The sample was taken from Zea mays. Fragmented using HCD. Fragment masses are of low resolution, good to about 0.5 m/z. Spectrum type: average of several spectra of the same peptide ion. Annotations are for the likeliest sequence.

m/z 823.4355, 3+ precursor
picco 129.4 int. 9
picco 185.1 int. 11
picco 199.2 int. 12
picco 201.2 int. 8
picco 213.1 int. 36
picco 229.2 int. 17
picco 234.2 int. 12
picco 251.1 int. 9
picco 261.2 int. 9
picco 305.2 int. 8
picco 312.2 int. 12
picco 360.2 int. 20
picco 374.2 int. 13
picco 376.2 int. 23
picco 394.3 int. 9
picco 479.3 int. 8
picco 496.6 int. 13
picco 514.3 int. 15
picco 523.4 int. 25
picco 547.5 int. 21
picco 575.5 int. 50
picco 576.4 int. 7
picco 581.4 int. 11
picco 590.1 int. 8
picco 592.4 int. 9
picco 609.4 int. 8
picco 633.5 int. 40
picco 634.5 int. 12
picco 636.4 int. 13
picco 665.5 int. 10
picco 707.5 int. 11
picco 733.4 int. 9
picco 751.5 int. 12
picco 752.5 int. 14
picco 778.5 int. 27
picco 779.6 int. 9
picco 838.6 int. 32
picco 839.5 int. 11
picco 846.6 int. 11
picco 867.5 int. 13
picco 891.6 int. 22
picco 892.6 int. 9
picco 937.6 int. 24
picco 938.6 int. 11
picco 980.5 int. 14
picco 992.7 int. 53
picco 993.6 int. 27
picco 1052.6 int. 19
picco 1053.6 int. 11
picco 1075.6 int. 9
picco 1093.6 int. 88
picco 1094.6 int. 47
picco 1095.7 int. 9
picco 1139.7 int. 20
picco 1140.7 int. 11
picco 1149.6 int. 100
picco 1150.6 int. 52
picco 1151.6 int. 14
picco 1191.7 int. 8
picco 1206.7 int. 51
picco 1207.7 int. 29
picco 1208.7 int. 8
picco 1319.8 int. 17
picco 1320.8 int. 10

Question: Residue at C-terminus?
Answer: Lysine, written K.

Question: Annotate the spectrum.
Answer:
* 234.2 = y2
* 305.2 = y3
* 523.4 = y5
* 636.4 = y6
* 751.5 = y7
* 838.6 = y8
* 937.6 = y9
* 1052.6 = y10
* 1149.6 = y11
* 575.5 = y11^2
* 592.4 = b5
* 707.5 = b6
* 778.5 = b7
* 891.6 = b8
* 1093.6 = b10
* 547.5 = b10^2
* 1206.7 = b11
* 1319.8 = b12
* 733.4 = y7-H2O
* 1075.6 = b10-H2O
* 199.2 = a2
* 376.2 = y4 or y7^2
* 779.6 = b7 13C
* 839.5 = y8 13C
* 892.6 = b8 13C
* 938.6 = y9 13C
* 1053.6 = y10 13C
* 1094.6 = b10 13C
* 1150.6 = y11 13C
* 1207.7 = b11 13C
* 1320.8 = b12 13C

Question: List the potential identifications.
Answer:
* IIDLHDALSDLLPDVSDIFAASK (98%)

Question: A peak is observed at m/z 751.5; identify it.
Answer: The signal at m/z 751.5 is annotated y7: the last 7 residues (DIFAASK), charge 1+.

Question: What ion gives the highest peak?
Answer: Identity of m/z 1149.6: y11 - the last 11 residues (PDVSDIFAASK), charge 1+.

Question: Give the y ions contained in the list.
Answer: y2, y3, y5, y6, y7, y8, y9, y10 and y11.